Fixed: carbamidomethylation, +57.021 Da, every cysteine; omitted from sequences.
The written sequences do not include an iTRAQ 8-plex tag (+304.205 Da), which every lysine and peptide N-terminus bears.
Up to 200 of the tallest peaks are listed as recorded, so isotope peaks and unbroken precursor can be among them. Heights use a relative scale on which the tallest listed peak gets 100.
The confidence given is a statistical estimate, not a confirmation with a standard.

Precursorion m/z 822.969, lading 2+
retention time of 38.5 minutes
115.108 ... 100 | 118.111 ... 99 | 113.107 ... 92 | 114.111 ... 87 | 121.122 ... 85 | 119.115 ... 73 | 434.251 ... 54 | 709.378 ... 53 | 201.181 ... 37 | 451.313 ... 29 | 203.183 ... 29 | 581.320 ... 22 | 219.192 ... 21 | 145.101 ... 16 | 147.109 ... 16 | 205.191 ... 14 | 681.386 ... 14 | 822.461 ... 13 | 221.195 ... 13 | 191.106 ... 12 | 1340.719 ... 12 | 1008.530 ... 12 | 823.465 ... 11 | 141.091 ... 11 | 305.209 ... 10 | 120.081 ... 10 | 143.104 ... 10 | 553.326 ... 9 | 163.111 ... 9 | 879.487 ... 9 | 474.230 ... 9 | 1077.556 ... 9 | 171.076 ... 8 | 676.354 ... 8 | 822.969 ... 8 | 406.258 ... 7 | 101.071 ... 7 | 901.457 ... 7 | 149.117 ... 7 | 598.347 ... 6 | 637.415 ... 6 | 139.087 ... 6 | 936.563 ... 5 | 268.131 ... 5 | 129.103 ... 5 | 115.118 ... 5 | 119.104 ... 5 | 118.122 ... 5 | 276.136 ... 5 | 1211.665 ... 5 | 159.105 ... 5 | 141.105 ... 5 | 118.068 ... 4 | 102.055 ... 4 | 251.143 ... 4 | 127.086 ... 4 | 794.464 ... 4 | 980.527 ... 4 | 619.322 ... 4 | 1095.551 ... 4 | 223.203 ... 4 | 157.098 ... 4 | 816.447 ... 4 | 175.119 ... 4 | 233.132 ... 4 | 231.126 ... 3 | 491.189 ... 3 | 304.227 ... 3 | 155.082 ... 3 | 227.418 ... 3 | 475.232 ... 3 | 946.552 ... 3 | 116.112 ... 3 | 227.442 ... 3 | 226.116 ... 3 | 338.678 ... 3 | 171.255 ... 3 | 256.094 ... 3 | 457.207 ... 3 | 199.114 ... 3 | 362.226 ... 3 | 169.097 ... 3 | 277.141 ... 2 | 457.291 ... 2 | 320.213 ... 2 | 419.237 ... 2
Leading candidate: EFQLGESVK, 0.98
Chemical formula: C60[13C]14H121N17[15N]2O22
Backbone bonds with an ion: 7 of 8
Measured neutral mass: 1643.923 Da
Peak annotations:
451.313,y1
637.415,y3
936.563,y6
1211.665,y8
434.251,b1
581.320,b2
709.378,b3
879.487,b5
1008.530,b6
1095.551,b7
1077.556,b7-H2O
406.258,a1
553.326,a2
681.386,a3
980.527,a6
822.969,prec(2+)
101.071,immonium Q
102.055,immonium E
305.209,intact tag
113.107,tag reporter
114.111,tag reporter
115.108,tag reporter
115.118,tag reporter
116.112,tag reporter
118.111,tag reporter
118.122,tag reporter
119.104,tag reporter
119.115,tag reporter
121.122,tag reporter
823.465,prec(2+) isotope

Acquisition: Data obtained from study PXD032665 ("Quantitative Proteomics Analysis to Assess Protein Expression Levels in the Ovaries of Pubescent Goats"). This one is from Capra hircus. Cleaved with trypsin. Mass spectrometer: Q Exactive HF.